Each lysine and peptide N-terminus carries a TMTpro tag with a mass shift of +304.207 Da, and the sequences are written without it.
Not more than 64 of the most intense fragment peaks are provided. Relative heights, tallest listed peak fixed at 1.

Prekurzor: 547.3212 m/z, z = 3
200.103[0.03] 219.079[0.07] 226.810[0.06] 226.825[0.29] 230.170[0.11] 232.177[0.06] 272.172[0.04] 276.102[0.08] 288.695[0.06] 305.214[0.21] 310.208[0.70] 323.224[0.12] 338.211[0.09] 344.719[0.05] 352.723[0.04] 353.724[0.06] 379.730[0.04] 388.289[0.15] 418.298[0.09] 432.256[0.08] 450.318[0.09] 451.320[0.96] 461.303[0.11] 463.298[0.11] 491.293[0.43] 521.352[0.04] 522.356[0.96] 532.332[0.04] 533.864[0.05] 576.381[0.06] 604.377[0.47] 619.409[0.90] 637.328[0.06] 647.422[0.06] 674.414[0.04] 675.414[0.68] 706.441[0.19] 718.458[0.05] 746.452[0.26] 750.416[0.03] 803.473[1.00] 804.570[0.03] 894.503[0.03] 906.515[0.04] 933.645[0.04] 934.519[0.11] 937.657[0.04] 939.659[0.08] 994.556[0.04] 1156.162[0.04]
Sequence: WLAAGMSPAK
P(correct): 99%
Monoisotopic mass: 1638.9413 Da
Mass error: +0.3 ppm
Intensity explained: 79%
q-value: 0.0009
Species: Bdellovibrio bacteriovorus
Observed mass: 1638.942 Da
Marked peaks:
200.10  AAG internal
219.08  MS internal
276.10  GMS internal
305.21  whole tag
310.21  y(3)++
344.72  y(4)-H2O++
353.72  y(4)++
451.32  y(1)
463.30  a(1)
491.29  b(1)
522.36  y(2)
576.38  a(2)
604.38  b(2)
619.41  y(3)
647.42  a(3)
675.41  b(3)
706.44  y(4)
718.46  a(4)
746.45  b(4)
803.47  b(5)
894.50  y(6)
906.52  a(6)
934.52  b(6)

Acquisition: The sample under study is from Bdellovibrio bacteriovorus HD100. The sample: strain: HD100 and K-12 MG1655; material: cell pellet; genotype: wild type; medium: Ca/HEPES buffer. Digest: trypsin. Acquired on Orbitrap Fusion Lumos.